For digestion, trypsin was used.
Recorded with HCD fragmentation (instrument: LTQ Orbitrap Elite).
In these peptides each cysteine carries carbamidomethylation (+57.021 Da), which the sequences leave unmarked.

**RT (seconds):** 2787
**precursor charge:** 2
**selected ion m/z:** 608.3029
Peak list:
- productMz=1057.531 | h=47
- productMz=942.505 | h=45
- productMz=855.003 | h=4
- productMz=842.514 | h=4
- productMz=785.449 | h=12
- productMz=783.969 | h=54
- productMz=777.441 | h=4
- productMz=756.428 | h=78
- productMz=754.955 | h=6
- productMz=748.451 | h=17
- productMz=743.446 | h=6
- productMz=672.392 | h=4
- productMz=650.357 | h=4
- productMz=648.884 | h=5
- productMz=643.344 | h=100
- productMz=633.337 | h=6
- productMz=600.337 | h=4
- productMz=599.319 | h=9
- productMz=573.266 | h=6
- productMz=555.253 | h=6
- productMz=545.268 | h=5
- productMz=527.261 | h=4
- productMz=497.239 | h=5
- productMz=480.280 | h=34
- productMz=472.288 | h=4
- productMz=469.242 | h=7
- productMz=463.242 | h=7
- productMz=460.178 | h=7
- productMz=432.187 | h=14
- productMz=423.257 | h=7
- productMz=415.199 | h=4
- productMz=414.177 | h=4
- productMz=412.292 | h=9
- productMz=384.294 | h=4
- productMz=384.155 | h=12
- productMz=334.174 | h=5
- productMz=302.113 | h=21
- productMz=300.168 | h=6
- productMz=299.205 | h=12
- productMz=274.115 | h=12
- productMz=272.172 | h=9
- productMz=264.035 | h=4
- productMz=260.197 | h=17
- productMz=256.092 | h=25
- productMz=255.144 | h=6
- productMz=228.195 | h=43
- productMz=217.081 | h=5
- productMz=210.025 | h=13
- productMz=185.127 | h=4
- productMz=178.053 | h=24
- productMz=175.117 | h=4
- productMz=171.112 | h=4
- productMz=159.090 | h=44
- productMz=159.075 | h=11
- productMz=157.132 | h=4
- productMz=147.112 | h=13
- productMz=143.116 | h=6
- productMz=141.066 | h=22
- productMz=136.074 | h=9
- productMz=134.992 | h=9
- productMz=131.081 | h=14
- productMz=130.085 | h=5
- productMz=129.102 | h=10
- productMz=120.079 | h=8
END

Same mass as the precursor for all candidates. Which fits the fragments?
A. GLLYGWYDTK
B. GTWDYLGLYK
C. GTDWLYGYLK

The answer is C. Matched b and y ions stand at 2 for A, 7 for B and 11 for C.

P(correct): 99%
Assigned peaks: {"129.10": "y1-H2O", "130.09": "y1-NH3", "131.08": "a2", "136.07": "immonium Y", "141.07": "b2-H2O", "147.11": "y1", "159.08": "b2", "159.09": "immonium W", "217.08": "internal-TD", "256.09": "b3-H2O", "260.20": "y2", "300.17": "internal-WL", "302.11": "internal-DW", "334.17": "internal-LYG", "384.16": "internal-YGY", "415.20": "internal-DWL", "423.26": "y3", "432.19": "a4", "460.18": "b4", "463.24": "y7-NH3++", "480.28": "y4", "497.24": "internal-LYGY", "545.27": "a5", "555.25": "b5-H2O", "573.27": "b5", "643.34": "y5", "756.43": "y6", "942.51": "y7", "1057.53": "y8"}